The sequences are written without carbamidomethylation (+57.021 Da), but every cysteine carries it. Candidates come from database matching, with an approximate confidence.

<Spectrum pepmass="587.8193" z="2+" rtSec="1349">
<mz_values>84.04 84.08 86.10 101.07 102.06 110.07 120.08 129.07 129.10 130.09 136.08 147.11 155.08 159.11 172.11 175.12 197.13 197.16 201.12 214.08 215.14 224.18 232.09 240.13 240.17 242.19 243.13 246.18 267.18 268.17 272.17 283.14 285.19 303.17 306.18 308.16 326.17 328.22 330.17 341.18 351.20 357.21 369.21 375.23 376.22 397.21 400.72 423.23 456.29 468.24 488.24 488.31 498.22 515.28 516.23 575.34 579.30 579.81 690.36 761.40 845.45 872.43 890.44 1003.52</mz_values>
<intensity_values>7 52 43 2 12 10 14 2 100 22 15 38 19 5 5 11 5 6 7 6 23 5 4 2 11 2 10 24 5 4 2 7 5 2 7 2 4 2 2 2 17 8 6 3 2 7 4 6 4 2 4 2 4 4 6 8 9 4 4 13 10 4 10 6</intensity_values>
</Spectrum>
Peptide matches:
* [+43.0058]-KLEADSLEVK [0.99]
Theoretical neutral mass: 1173.6241 Da
Mass error: -0.1 ppm
Measured neutral mass: 1173.624 Da
Residues the ladder does not order: none
Matched peaks: y1 (147.11), y2 (246.18), y3 (375.23), y4 (488.31), y5 (575.34), y6 (690.36), y7 (761.40), y8 (890.44), y9 (1003.52), b1 (172.11), b2 (285.19), y1-18 (129.10), y1-17 (130.09), y3-18 (357.21), y8-18 (872.43), b2-18 (267.18), b2-17 (268.17), b3-17 (397.21), b4-17 (468.24), precursor-17^2 (579.30), SLE internal (330.17), Imm-E-18 (84.04), Imm-K-17 (84.08), Imm-L/I (86.10), Imm-E (102.06)

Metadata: Sample organism: Homo sapiens. Recorded for this sample: material: lung tissue; clinical group: lung squamous cell carcinoma tumor; method: label-free LC-MS/MS, Q Exactive, basic reversed-phase fractionation; fraction: bRPLC fraction 12. The proteins were cleaved with trypsin. The fragments were produced by HCD.